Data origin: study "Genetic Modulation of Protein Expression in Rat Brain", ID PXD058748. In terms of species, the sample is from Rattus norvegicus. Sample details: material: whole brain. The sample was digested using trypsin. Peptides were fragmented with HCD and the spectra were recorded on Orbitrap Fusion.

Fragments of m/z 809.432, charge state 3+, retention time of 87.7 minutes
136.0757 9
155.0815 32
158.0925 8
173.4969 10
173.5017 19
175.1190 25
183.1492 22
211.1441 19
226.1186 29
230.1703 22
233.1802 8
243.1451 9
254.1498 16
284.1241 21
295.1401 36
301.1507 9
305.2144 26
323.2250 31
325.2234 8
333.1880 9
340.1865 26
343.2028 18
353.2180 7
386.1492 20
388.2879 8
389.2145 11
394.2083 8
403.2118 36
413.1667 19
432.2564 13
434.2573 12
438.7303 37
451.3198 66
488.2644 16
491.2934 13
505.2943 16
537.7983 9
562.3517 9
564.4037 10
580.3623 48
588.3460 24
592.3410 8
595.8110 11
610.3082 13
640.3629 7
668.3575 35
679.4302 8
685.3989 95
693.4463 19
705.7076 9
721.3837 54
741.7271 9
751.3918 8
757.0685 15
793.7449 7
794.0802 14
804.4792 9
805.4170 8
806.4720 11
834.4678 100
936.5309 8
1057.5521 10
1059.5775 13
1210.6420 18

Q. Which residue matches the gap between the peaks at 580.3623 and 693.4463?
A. Gap 113.0840: leucine or isoleucine (L/I), residue mass 113.0841.

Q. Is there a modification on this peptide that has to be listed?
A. Yes. Reportable: a TMTpro tag on the N-terminus, carbamidomethylation on C7 and a TMTpro tag on K15.

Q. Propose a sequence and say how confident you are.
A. (tmtpro)-WTELPQC(cam)VATDQLEK(tmtpro)
Conf.: 0.99
Next best: none

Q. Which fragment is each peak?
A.
451.3198: y1
580.3623: y2
693.4463: y3
936.5309: y5
491.2934: b1
592.3410: b2
721.3837: b3
834.4678: b4
1059.5775: b6
562.3517: y2-H2O
804.4792: y4-NH3
806.4720: a4
340.1865: int ELP
386.1492: int PQC(cam)
305.2144: intact tag

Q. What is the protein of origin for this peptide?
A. Complement factor H (Cfh, Q91YB6), residues 737 to 751.

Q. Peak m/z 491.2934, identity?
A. That's b1 at m/z 491.2934, in other words the first residue (W), charge 1+.

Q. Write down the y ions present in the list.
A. y1, y2, y3 and y5.

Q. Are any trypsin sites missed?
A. No missed cleavages.